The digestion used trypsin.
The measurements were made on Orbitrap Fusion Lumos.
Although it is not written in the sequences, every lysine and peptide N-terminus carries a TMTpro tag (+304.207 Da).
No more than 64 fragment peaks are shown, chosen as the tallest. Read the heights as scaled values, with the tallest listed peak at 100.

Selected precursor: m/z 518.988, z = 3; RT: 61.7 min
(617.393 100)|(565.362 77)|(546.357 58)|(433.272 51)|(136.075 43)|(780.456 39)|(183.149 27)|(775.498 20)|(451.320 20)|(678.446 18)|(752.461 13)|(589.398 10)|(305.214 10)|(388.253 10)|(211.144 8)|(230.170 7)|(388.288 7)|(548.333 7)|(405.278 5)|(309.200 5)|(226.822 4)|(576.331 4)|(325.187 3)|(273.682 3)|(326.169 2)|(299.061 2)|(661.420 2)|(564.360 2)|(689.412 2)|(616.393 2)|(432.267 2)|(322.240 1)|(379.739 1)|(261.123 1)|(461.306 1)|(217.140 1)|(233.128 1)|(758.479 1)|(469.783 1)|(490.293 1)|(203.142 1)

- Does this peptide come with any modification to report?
  None to report.

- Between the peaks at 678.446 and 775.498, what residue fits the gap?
  Subtraction gives 97.052, which matches the residue mass of proline (P) (97.053).

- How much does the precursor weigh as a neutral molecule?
  First m/z − 1.00728, then × 3: 1553.942 Da.

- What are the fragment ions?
  y(1) +K: 451.320
y(2) +N: 565.362
y(3) +I: 678.446
y(4) +P: 775.498
y(4)++: 388.253
y(5)++ +Y: 469.783
b(1) +Q: 433.272
b(2) +L: 546.357
b(3) +A: 617.393
b(4) +Y: 780.456
y(2)-NH3: 548.333
y(3)-NH3: 661.420
y(4)-NH3: 758.479
y(4)-NH3++: 379.739
a(1): 405.278
a(3): 589.398
a(4): 752.461
internal PI-CO: 183.149
internal PI: 211.144
internal YP-CO: 233.128
internal YP: 261.123
internal PIN: 325.187
immonium Y: 136.075
cleaved tag: 305.214

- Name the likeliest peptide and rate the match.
  QLAYPINK, probability 0.99